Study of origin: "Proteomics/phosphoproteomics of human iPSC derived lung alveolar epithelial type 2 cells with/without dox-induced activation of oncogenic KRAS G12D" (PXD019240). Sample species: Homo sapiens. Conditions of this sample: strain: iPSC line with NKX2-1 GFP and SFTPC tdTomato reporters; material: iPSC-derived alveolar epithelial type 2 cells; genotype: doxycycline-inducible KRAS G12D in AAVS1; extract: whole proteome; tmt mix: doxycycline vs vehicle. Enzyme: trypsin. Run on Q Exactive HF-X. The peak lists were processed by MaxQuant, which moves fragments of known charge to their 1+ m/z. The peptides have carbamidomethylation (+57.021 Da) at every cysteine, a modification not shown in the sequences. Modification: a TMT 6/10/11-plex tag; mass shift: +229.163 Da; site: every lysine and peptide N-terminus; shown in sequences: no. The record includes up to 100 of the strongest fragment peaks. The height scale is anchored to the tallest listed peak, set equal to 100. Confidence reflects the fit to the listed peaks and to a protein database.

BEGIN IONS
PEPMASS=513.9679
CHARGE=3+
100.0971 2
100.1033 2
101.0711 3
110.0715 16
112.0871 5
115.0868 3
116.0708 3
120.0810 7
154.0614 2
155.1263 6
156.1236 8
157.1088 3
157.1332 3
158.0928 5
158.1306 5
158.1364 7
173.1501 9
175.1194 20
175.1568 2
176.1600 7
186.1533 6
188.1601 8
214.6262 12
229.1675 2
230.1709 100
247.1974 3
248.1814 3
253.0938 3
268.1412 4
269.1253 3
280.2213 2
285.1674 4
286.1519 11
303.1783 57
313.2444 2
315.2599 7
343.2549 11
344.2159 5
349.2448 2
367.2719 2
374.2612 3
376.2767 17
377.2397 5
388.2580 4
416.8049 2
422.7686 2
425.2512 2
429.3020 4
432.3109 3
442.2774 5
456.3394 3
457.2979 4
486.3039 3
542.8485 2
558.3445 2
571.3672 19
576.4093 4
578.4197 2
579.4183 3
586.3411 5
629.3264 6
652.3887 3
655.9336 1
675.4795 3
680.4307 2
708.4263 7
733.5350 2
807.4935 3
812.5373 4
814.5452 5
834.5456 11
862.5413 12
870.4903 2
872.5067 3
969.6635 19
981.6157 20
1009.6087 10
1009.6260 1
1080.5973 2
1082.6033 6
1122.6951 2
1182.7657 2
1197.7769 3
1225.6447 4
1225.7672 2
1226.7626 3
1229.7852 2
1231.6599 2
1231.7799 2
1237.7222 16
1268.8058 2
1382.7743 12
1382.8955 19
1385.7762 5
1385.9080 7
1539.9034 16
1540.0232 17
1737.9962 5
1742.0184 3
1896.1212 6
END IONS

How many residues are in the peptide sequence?
The peptide has 9 residues.

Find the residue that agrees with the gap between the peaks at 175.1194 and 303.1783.
A gap of 128.0589 fits glutamine (Q), residue mass 128.0586.

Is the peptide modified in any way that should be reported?
Nope.

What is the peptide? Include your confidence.
KTSSFLDQR
Confidence: 0.99

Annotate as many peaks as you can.
- 175.1194: y1
- 303.1783: y2
- 388.2580: b3++
- 862.5413: b4
- 1009.6087: b5
- 1122.6951: b6
- 1237.7222: b7
- 157.1088: y1-H2O
- 158.0928: y1-NH3
- 285.1674: y2-H2O
- 286.1519: y2-NH3
- 422.7686: b4-H2O++
- 834.5456: a4
- 981.6157: a5
- 101.0711: immonium Q
- 112.0871: immonium R-NH3
- 120.0810: immonium F
- 230.1709: whole tag

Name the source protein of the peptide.
Endothelin-converting enzyme 1 (ECE1, P42892), residues 401 to 409.

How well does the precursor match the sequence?
Expected m/z 513.9680; deviation -0.2 ppm.

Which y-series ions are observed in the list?
y1 and y2.